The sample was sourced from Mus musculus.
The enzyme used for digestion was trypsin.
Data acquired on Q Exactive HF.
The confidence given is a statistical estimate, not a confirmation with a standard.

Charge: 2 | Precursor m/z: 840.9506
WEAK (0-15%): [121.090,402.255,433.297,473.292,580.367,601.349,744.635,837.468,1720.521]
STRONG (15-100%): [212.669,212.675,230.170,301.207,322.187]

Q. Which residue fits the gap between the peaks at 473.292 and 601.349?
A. The spacing comes out at 128.057. That corresponds to glutamine (Q), residue mass 128.059.

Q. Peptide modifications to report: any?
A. Yes, it bears a TMT 6/10/11-plex tag on the N-terminus and a TMT 6/10/11-plex tag on K11.

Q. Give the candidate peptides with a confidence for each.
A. [+229.1629]-ATAQQDQEFGK[+229.1629] (firm)

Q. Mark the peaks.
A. tag ion at 230.170; b1 at 301.207; b2 at 402.255; y2 at 433.297; b3 at 473.292; y3 at 580.367; b4 at 601.349; y5 at 837.468

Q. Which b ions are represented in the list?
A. b1, b2, b3 and b4.

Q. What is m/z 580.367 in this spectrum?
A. The signal at m/z 580.367 corresponds to y3, namely the last 3 residues (FGK), charge 1+.

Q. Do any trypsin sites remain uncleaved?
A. None.

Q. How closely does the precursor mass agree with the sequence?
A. m/z (calc) = 840.9515; error = -1.1 ppm.